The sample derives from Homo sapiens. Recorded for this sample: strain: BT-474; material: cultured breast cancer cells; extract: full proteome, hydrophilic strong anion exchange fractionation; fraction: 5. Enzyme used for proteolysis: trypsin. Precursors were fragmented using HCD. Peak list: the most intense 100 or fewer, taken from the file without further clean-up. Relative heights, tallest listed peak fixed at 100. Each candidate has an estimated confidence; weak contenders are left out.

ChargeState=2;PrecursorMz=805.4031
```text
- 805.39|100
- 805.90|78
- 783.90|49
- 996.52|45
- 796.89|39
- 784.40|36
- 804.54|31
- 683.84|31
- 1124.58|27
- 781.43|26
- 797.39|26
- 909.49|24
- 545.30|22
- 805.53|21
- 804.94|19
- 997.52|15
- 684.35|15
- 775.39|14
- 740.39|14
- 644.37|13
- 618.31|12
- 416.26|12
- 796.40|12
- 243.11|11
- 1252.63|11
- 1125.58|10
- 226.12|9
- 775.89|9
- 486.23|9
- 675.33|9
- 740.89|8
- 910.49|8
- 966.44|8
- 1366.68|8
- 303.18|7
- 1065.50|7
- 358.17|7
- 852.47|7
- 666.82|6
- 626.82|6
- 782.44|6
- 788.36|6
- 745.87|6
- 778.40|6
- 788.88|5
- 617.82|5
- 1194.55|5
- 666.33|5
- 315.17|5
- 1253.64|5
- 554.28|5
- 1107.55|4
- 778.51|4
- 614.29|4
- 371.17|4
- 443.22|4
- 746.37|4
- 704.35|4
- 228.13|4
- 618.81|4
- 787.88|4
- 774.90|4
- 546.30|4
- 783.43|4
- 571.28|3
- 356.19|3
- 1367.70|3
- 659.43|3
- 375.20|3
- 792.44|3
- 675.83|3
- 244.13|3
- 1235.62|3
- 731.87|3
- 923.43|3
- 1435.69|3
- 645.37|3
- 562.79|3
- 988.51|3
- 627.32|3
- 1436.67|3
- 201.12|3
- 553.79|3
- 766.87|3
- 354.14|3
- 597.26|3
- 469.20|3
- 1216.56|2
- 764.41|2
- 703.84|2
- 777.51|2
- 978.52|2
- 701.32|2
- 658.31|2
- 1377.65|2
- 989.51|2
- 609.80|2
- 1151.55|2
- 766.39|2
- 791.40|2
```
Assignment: [+43.0058]-SINQQSGAHVELQR
Probability: 99%
Modifications: carbamylation on the N-terminus | Formula: C65H108N24O24 | Error: -3.2 ppm | Share of listed intensity explained: 53% | Bond coverage: 13 of 13 | From protein: Far upstream element-binding protein 3 (FUBP3, Q96I24) | Position in protein: 379-392 | Species: Homo sapiens | Order not fixed by the main ion series: none
Identified fragments: b2-H2O (226.12), internal IN (228.13), internal NQ (243.11), b2 (244.13), y2 (303.18), internal INQ (356.19), b3 (358.17), internal NQQ (371.17), y3 (416.26), b4-NH3 (469.20), b4 (486.23), y4 (545.30), y4 isotope (546.30), y10-H2O^2 (553.79), y10-NH3^2 (554.28), y10^2 (562.79), b5-NH3 (597.26), b5 (614.29), y11-H2O^2 (617.82), y11-NH3^2 (618.31), y11-NH3^2 isotope (618.81), y11^2 (626.82), y11^2 isotope (627.32), y5 (644.37), y5 isotope (645.37), y12-NH3^2 (675.33), y12-NH3^2 isotope (675.83), y12^2 (683.84), y12^2 isotope (684.35), b6 (701.32), y13-NH3^2 (731.87), y13^2 (740.39), y13^2 isotope (740.89), y6-NH3 (764.41), y6 (781.43), y6 isotope (782.44), precursor-H2O^2 (796.40), precursor-NH3^2 (796.89), precursor-NH3^2 isotope (797.39), y7 (852.47), y8 (909.49), y8 isotope (910.49), b9 (966.44), y9-H2O (978.52), y9 (996.52), y9 isotope (997.52), b10 (1065.50), y10-NH3 (1107.55), y10 (1124.58), y10 isotope (1125.58), b11 (1194.55), y11-NH3 (1235.62), y11 (1252.63), y11 isotope (1253.64), y12 (1366.68), b13 (1435.69)